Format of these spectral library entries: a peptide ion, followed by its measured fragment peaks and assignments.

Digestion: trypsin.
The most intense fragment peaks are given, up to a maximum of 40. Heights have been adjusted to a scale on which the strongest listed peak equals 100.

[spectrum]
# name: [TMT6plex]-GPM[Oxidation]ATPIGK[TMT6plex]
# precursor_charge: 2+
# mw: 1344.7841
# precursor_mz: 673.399
m/z         intensidad  asignación
===================================
132.14      2
158.12      1
173.15      2
175.15      2
176.16      5
181.09      2
186.15      2
188.16      3
201.17      1
202.18      2
230.17      24          intact tag
245.10      2
259.20      2           a1+
260.21      7
287.19      4           b1+
376.27      2           y1+
433.30      3           y2+
538.32      2           b4-CH4SO+
602.31      2           b4+
611.37      2
619.38      3
627.88      6
639.37      3           b5-CH4SO+
640.90      7
641.40      100         precursor-CH4SO++
643.43      11          y4+
665.88      3
675.36      3           a5+
703.36      6           b5+
744.48      5           y5+
815.51      3           y6+
967.57      3
995.60      1           y8-CH4SO+
996.61      2           y8-CH4SO+ isotope
1052.63     2
1116.63     2
1123.67     2
1124.67     5
1187.66     2
1188.66     5
ID confidence: 99%

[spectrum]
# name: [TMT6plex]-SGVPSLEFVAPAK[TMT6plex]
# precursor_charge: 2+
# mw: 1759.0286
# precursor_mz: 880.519
m/z         intensidad  asignación
===================================
120.08      24          Imm-F
158.13      19
167.08      15
176.16      19
201.12      10
230.16      12
230.17      15          intact tag
255.15      10
445.30      13          a3+
457.31      16
472.28      12
473.29      100         b3+
544.37      71          y3+
545.37      71
547.30      12
575.22      10
615.41      15          y4+
657.37      13          b5+
658.38      16
714.47      27          y5+
765.93      14
770.46      18          b6+
797.66      11
822.87      10
865.76      14
866.52      10
871.50      17
871.53      16          precursor-H2O++
872.01      11          precursor-NH3++
872.51      25
882.48      11
882.49      12
899.51      19          b7+
990.58      25          y7+
1047.58     10
1145.63     32          b9+
1146.65     10
1216.68     41          b10+
1287.74     17          y10+
1385.76     10
ID confidence: 99%

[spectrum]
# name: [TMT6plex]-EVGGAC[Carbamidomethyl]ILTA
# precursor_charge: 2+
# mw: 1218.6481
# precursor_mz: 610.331
m/z         intensidad  asignación
===================================
116.02      9
120.08      18
133.04      61          Imm-C(cam)
141.06      7
142.12      6
158.09      10
161.04      7
169.13      7
173.09      18          y2-H2O+
175.12      22
187.14      19          LT-CO internal
188.16      12
191.10      59          y2+
201.09      9
215.11      12
215.14      19          LT internal
230.17      41          intact tag
322.18      5
331.22      5           a1+
458.28      12          b2+
549.31      18
565.81      7
572.32      28          b4+
601.33      7           precursor-H2O++
615.37      11          a5+
643.36      65          b5+
673.37      22
682.44      6
710.44      8
712.38      49
775.39      34          a6+
802.39      9
803.39      100         b6+
877.46      7
888.48      17          a7+
916.47      53          b7+
1029.56     14          b8+
1063.64     7
1064.55     13
1067.56     9
ID confidence: 99%

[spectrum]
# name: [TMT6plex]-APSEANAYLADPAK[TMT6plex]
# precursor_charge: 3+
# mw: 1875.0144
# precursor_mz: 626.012
m/z         intensidad  asignación
===================================
136.07      100         Imm-Y
136.08      14
137.07      11
156.12      9
158.09      11
175.12      10
175.15      19
187.07      11          AD internal
199.07      11
201.12      10
202.09      9
230.17      12          intact tag
272.19      13
301.21      9           b1+
343.19      17
377.27      12
399.18      11
400.20      10
447.31      24          y2+
467.27      11          b3-H2O+
499.21      11          PSEAN internal
528.78      10
544.36      86          y3+
547.80      9
548.30      14
548.79      8
576.87      10
587.35      11
603.86      9
614.33      51          b4+
617.84      19
618.33      42
659.40      23          y4+
673.35      9
685.37      39          b5+
730.43      64          y5+
799.41      27          b6+
843.51      25          y6+
870.45      39          b7+
1095.59     9
ID confidence: 99%